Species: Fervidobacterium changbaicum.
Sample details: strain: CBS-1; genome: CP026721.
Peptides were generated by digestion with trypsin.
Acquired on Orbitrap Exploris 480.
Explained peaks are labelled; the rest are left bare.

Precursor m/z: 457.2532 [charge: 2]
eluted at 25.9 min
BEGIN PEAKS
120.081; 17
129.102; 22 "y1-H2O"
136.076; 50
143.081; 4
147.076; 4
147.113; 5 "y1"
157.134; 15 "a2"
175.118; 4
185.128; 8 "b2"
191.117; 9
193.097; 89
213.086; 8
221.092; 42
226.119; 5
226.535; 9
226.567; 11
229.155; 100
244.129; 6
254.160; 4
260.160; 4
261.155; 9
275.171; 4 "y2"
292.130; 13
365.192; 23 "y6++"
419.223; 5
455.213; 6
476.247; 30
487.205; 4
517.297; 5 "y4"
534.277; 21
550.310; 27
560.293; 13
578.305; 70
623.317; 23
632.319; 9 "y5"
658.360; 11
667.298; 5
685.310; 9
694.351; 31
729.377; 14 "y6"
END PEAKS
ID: IAPDLEQK
Confidence: 80%
Precursor neutral mass: 912.492 Da